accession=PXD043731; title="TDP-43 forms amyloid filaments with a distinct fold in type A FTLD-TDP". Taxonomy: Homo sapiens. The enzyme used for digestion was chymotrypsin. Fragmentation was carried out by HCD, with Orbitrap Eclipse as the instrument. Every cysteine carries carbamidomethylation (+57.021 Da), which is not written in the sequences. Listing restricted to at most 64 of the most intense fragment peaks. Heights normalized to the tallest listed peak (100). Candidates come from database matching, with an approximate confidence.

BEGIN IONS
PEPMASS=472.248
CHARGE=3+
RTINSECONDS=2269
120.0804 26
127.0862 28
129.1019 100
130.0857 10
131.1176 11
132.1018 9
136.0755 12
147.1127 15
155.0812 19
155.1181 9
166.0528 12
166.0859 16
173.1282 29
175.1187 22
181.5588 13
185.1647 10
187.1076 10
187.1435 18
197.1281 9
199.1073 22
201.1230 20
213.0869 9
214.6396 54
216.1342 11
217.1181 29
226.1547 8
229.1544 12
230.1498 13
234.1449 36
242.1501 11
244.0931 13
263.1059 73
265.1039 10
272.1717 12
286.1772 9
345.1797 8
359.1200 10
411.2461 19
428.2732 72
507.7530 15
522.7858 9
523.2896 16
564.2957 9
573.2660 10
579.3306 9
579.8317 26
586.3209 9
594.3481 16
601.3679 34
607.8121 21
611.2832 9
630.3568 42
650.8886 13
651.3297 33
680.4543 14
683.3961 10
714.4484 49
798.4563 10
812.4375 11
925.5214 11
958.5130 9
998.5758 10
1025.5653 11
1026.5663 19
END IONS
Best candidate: LSSINEDIDPRR [very strong]
PTMs: none
Molecular formula: C58H99N19O22
Explained intensity: 24%
Bond coverage: 6 of 11
From protein: Active breakpoint cluster region-related protein (ABR, Q12979)
Organism: Homo sapiens
Termini: one end was not made by the enzyme
Ion assignments: y1 = 175.12, y3 = 428.27, y3++ = 214.64, y8++ = 507.75, y9++ = 564.30, y10++ = 607.81, y11++ = 651.33, b2 = 201.12, y3-NH3 = 411.25, a2 = 173.13, internal NED = 359.12